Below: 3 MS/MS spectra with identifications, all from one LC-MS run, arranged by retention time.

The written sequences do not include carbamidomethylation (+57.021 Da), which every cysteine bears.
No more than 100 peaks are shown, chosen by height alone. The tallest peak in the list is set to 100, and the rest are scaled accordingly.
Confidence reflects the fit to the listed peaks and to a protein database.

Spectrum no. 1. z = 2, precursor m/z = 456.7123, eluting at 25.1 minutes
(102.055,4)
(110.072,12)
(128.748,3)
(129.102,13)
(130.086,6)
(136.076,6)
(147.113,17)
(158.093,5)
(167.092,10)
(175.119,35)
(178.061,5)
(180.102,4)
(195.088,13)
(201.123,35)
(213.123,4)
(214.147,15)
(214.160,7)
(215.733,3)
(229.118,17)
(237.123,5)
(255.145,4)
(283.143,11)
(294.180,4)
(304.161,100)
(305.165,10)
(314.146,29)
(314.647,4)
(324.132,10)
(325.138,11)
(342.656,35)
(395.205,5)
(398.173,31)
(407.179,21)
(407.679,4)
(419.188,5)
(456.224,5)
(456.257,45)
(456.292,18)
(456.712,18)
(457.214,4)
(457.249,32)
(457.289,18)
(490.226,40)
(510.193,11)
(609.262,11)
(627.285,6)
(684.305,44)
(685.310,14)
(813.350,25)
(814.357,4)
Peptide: VEGHADER
Match probability: 0.99
Fragment assignments: 175.119 y1, 304.161 y2, 419.188 y3, 490.226 y4, 627.285 y5, 314.146 y5++, 684.305 y6, 342.656 y6++, 813.350 y7, 407.179 y7++, 229.118 b2, 609.262 b6, 158.093 y1-NH3, 398.173 y7-H2O++, 201.123 a2, 456.712 prec++, 167.092 internal-GH-CO, 195.088 internal-GH, 324.132 internal-EGH, 102.055 immonium E, 110.072 immonium H, 305.165 y2 iso1, 314.647 y5++ iso1, 407.679 y7++ iso1, 457.214 prec++ iso1, 685.310 y6 iso1, 814.357 y7 iso1

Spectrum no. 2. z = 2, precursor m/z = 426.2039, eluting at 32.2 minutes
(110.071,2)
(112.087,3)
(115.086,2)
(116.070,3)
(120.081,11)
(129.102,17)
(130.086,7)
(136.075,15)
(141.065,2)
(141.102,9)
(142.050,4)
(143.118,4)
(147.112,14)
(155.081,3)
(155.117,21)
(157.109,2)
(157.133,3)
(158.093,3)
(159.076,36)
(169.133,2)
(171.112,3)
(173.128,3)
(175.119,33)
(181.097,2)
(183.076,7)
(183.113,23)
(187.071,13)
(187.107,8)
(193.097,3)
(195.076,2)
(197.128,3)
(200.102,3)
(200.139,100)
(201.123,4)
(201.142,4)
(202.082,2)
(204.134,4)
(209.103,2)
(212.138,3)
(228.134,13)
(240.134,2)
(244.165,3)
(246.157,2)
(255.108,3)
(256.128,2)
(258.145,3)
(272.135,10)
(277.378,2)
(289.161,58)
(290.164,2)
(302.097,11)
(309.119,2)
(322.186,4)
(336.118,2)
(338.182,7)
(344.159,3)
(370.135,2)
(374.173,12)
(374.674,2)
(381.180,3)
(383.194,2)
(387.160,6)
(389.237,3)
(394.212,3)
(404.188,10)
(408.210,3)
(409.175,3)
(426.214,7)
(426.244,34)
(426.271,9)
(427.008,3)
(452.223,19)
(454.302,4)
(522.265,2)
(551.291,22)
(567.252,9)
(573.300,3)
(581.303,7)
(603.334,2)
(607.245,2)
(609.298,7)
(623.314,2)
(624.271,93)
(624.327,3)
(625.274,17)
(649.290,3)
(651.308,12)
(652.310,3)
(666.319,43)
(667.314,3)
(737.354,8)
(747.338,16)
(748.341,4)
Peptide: NIGYN[+0.9840]NR
Match probability: 0.99
Species: Stylophora pistillata
Fragment assignments: 175.119 y1, 289.161 y2, 404.188 y3, 567.252 y4, 624.271 y5, 737.354 y6, 228.134 b2, 157.109 y1-H2O, 158.093 y1-NH3, 272.135 y2-NH3, 387.160 y3-NH3, 607.245 y5-NH3, 200.139 a2, 143.118 internal-IG-CO, 171.112 internal-IG, 336.118 internal-GYN[+0.9840], 112.087 immonium R-NH3, 136.075 immonium Y, 201.142 a2 iso1, 290.164 y2 iso1, 625.274 y5 iso1

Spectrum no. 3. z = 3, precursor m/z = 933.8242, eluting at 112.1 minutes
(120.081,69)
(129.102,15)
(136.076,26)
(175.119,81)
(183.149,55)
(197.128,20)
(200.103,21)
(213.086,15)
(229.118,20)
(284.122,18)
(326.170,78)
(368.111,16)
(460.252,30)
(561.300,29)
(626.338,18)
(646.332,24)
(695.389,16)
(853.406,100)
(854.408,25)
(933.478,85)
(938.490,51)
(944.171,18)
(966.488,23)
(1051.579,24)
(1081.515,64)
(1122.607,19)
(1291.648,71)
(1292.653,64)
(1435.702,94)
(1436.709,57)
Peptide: IAIM[+15.9949]HLGWIAQIGSPIDIYETPTSR selected as M+1
Match probability: 0.95
Fragment assignments: 175.119 y1, 460.252 y4, 561.300 y5, 853.406 y7, 966.488 y8, 1081.515 y9, 1291.648 y11, 646.332 y11++, 1435.702 y13, 695.389 b6, 938.490 b8, 1051.579 b9, 1122.607 b10, 200.103 internal-AQ, 229.118 internal-ID, 326.170 internal-PID, 136.076 immonium Y, 854.408 y7 iso1, 1292.653 y11 iso1, 1436.709 y13 iso1

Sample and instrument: Protease used: trypsin. Run on Q Exactive HF.